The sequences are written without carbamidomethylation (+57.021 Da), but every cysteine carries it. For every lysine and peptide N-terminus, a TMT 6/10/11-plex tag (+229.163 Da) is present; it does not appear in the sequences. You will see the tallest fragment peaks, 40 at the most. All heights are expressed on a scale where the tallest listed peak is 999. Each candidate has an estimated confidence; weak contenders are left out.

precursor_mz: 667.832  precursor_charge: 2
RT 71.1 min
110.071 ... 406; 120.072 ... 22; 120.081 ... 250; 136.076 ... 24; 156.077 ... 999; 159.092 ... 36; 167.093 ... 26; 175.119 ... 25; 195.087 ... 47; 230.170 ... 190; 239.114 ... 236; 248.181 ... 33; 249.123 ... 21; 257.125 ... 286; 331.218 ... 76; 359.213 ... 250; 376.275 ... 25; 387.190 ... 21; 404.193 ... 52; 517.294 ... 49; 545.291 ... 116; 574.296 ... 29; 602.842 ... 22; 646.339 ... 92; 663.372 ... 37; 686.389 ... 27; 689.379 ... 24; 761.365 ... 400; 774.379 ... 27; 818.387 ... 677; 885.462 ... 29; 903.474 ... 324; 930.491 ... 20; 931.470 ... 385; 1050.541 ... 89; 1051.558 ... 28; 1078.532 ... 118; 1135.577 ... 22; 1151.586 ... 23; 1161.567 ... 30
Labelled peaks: 110.071 imm H, 120.081 imm F, 156.077 y1, 159.092 imm W, 230.170 intact tag, 239.114 y2-18, 249.123 internal-FT, 257.125 y2, 331.218 a1, 359.213 b1, 387.190 internal-TDGL, 404.193 y3, 517.294 a2, 545.291 b2, 574.296 y5, 646.339 b3, 761.365 b4, 818.387 b5, 903.474 a6, 931.470 b6, 1050.541 a7, 1078.532 b7, 1161.567 b8-18
Peptide: EWTDGLFTH
Probability: 99%
Modifications: only the fixed ones
Theoretical neutral mass: 1333.6506 Da
Bonds covered: 8 of 8
Specificity: one end was not made by the enzyme

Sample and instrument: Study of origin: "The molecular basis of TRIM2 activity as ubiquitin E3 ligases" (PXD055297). The study's record names Homo sapiens and Mus musculus. Recorded for this sample: method: TMT isobaric labelling, high pH reversed-phase fractionation, nanoLC-MS/MS DDA; fraction: fraction 10. Digestion was done with trypsin. The peptide ions were fragmented by HCD.